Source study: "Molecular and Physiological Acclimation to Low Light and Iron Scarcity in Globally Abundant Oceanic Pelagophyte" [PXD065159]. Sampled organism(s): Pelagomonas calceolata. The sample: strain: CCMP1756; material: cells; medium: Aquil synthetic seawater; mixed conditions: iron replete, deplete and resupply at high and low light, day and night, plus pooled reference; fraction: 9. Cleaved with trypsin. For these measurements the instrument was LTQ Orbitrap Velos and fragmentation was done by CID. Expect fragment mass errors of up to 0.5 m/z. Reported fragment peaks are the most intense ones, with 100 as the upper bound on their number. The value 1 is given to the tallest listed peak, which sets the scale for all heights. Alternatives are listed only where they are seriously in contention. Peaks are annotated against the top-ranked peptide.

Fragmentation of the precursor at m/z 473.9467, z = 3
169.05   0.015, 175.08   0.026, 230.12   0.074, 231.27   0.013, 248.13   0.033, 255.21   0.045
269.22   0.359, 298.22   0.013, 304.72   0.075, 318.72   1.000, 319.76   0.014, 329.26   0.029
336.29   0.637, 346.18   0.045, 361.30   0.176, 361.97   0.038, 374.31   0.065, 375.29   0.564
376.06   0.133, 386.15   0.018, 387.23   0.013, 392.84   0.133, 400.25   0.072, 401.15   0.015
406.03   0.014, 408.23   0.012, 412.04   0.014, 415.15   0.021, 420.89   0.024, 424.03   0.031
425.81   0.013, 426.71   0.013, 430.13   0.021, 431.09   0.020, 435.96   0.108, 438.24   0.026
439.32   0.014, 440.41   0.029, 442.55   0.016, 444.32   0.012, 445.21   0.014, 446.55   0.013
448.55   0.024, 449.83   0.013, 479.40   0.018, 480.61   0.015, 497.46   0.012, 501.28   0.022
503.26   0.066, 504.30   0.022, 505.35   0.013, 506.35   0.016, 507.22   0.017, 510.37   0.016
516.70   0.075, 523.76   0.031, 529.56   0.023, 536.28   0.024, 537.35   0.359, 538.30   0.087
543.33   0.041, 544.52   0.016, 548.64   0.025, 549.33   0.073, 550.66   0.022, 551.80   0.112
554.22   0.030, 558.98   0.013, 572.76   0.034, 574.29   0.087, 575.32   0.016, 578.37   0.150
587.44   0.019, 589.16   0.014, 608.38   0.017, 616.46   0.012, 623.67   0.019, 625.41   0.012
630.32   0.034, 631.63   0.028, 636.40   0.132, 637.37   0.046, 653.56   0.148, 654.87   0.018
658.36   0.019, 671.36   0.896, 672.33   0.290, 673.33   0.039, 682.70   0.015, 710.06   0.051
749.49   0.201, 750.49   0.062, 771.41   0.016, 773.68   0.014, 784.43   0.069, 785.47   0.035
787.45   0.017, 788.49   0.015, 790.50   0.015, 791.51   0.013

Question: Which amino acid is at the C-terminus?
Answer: R (arginine).

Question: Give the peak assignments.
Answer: b4++ at 318.72 | y6 at 671.36 | y6++ at 336.29 | b5++ at 375.29 | b3 at 537.35 | b3++ at 269.22 | y6 iso1 at 672.33 | b5 at 749.49 | y7++ at 392.84 | b4 at 636.40 | y5 at 574.29 | b3 iso1 at 538.30 | b2 at 400.25 | y7 at 784.43 | y4 at 503.26 | y3 at 374.31 | b5 iso1 at 750.49 | b4 iso1 at 637.37 | y7 iso1 at 785.47 | b1 at 329.26 | y1 at 175.08 | y4 iso1 at 504.30 | y5 iso1 at 575.32 | b2 iso1 at 401.15

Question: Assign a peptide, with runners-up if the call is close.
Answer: (+229.16)-VAHVLPAEAQR, probability 0.99